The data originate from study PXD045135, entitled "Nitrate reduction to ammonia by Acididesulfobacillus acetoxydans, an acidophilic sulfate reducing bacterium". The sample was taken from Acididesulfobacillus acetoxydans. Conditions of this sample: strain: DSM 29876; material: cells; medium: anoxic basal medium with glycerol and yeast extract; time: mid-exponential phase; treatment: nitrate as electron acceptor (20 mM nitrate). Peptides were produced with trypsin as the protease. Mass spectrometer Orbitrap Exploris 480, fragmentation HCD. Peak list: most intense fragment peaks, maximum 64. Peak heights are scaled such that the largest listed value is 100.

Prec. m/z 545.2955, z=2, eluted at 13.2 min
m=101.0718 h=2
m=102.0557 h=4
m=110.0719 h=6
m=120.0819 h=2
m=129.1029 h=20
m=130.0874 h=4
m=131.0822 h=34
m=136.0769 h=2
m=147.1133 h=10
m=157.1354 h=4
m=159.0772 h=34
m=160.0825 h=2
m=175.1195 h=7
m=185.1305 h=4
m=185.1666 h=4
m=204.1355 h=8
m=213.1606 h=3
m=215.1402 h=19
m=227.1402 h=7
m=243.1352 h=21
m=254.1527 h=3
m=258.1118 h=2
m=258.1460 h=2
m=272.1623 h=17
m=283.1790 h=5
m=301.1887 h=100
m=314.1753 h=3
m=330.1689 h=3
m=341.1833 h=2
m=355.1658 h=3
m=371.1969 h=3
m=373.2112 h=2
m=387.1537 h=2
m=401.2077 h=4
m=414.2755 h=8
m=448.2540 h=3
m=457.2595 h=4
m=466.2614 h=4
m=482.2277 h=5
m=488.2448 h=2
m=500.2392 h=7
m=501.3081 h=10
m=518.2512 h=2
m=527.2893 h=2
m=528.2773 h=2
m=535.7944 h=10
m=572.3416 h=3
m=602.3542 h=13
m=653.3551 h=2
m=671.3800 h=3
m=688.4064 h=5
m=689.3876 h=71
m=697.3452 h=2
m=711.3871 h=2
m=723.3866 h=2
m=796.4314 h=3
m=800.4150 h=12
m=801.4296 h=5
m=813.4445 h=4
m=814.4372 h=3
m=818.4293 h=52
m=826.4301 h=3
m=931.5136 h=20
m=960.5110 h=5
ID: SALESTSLPGK
ID confidence: secure, 99%
Modifications: none
Monoisotopic mass: 1088.5714 Da
Precursor error: +4.7 ppm
Cleavages seen: 9 of 10
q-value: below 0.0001
Source protein: DNA gyrase subunit B (gyrB, A0A8S0WL58)
Measured neutral mass: 1088.576 Da
Assignments: 301.1887 y3+, 689.3876 y7+, 818.4293 y8+, 131.0822 a2+, 159.0772 b2+, 243.1352 int(LE), 129.1029 y1-H2O+, 931.5136 y9+, 215.1402 int(LE-CO), 272.1623 b3+, 602.3542 y6+, 800.4150 y8-H2O+, 147.1133 y1+, 501.3081 y5+, 204.1355 y2+, 414.2755 y4+, 283.1790 y3-H2O+, 466.2614 y9++, 130.0874 y1-NH3+, 401.2077 b4+, 185.1305 int(AL), 457.2595 y9-H2O++, 102.0557 imm. E, 157.1354 int(AL-CO), 671.3800 y7-H2O+, 314.1753 int(ALE), 330.1689 int(LES), 254.1527 b3-H2O+, 373.2112 a4+, 160.0825 b2+ iso1